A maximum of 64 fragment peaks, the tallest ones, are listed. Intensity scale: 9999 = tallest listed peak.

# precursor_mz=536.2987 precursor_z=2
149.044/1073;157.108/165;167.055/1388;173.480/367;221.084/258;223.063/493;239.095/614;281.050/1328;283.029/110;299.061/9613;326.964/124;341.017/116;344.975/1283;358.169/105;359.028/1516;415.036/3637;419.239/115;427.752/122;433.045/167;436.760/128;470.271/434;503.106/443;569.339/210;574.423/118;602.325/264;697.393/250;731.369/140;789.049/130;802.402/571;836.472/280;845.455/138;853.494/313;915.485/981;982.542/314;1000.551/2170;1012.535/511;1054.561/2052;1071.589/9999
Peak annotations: 1071.589 is precursor | 915.485 is y8 | 802.402 is y7 | 470.271 is b4 | 982.542 is b8 | 853.494 is b7 | 836.472 is b7-NH3 | 602.325 is y5 | 697.393 is b6 | 569.339 is b5 | 731.369 is y6 | 358.169 is y3-NH3
Interpretation: RLAEVQREA - fairly high
Formula: C44H78N16O15 | Error: -0.4 ppm | Intensity explained: 33% | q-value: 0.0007 | From protein: Nuclear mitotic apparatus protein 1 (NUMA1, Q14980) | Precursor neutral mass: 1070.583 Da

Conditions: The biological material was derived from Homo sapiens. The sample: run type: fraction series; strain: SK-N-MC expressing HLA-A*02:01; material: cells; health: Ewing sarcoma; treatment: untreated; extract: HLA class I peptides (bb7.2 immunoprecipitation); fraction: 9. The peptides were analyzed without enzymatic digestion. Tandem mass spectra were obtained on Orbitrap Fusion.